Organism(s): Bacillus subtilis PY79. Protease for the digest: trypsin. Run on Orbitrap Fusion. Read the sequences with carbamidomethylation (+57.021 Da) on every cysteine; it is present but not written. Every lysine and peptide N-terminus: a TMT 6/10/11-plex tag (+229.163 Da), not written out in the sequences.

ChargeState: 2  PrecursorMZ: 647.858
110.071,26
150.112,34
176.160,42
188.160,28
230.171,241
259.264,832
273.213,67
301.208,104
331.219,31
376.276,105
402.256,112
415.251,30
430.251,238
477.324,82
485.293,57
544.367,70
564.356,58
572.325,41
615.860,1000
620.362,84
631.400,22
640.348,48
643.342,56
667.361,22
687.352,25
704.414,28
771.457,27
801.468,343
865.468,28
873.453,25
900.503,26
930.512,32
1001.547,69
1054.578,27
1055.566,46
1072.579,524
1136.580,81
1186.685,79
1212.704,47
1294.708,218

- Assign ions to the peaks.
  615.860: p-CH4SO++
801.468: y6-CH4SO
230.171: intact tag
430.251: b2
1294.708: p
402.256: a2
376.276: y1
301.208: b1
477.324: y2
273.213: a1
564.356: y3
930.512: y7-CH4SO
865.468: y6
704.414: y5-CH4SO
667.361: b5-CH4SO

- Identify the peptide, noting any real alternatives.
  AEPGM[Oxidation]STK
Certainty: 99%
Alternative assignments: none

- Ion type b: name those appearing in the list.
  b1 and b2.

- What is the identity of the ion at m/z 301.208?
  The ion observed at m/z 301.208 is b1. It represents the first residue (A), charge 1+.